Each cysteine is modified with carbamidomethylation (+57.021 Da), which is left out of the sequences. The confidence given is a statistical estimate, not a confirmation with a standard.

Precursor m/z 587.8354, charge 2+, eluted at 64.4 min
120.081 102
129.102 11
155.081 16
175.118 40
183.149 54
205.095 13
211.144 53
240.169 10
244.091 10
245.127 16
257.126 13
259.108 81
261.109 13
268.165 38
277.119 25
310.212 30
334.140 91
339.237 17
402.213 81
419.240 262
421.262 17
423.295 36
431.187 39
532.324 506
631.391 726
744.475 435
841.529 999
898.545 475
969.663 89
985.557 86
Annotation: F immonium = 120.081, int(GP) = 155.081, y1 = 175.118, int(PL-CO) = 183.149, int(FG) = 205.095, int(PL) = 211.144, int(PF) = 245.127, b2-H2O = 259.108, int(GPL) = 268.165, b2 = 277.119, int(PLV) = 310.212, b3 = 334.140, y3-NH3 = 402.213, y3 = 419.240, y7 2+ = 421.262, int(PLVL) = 423.295, b4 = 431.187, y4 = 532.324, y5 = 631.391, y6 = 744.475, y7 = 841.529, y8 = 898.545
Hits:
* (ac)-SFGPLVLPFR (high)
Mods: acetylation on the N-terminus | Formula: C58H87N13O13 | Monoisotopic mass: 1173.6546 Da | Intensity explained: 94% | Precursor neutral mass: 1173.656 Da

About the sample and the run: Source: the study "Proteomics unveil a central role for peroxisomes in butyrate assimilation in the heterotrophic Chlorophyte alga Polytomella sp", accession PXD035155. Organism(s): Polytomella sp. SAG 198.80. The sample: strain: SAG 198.80; material: cells; medium: HAP medium with acetate (1 gC/L); time: exponential growth phase. The enzyme used for digestion was trypsin. Mass spectrometer: Q Exactive HF.